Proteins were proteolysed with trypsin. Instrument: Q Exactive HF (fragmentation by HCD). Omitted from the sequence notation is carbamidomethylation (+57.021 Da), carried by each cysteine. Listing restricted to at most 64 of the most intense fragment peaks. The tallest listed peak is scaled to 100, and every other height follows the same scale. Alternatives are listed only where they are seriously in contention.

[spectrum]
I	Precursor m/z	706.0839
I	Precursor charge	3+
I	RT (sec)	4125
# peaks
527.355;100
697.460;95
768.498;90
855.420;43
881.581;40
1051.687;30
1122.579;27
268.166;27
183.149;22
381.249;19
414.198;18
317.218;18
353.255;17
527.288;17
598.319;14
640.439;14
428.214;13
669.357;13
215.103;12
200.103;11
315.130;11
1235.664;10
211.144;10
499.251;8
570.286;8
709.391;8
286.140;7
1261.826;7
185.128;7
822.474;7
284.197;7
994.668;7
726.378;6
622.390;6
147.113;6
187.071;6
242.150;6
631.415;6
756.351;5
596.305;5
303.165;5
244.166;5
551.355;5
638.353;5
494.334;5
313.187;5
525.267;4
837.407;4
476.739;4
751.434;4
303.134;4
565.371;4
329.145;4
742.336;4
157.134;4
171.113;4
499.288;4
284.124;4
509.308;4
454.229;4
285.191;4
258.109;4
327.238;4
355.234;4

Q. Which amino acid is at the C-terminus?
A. It is lysine (K).

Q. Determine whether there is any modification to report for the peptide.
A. No, nothing to report.

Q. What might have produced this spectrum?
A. VDAQIAAGEPIGLLAGIPIGIK
Conf.: almost certain, 99%

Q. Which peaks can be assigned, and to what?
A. 147.113 y1, 157.134 IA-CO internal, 171.113 IG internal, 183.149 PI-CO internal, 185.128 IA internal, 187.071 DA internal, 200.103 AQ internal, 211.144 PI internal, 215.103 b2, 242.150 QI internal, 258.109 AGE internal, 268.166 PIG internal, 284.124 GEP internal, 284.197 IGL internal, 286.140 b3, 313.187 AQI internal, 315.130 DAQ internal, 317.218 y3, 329.145 AAGE internal, 355.234 GLLA internal, 381.249 PIGL internal, 414.198 b4, 428.214 DAQI internal, 494.334 PIGLL internal, 499.288 a5, 527.288 b5, 527.355 y5, 565.371 PIGLLA internal, 598.319 b6, 631.415 y13(2+), 640.439 y6, 669.357 b7, 697.460 y7, 726.378 b8, 768.498 y8, 837.407 b9-H2O, 855.420 b9, 881.581 y9, 994.668 y10, 1051.687 y11, 1122.579 b12, 1235.664 b13, 1261.826 y13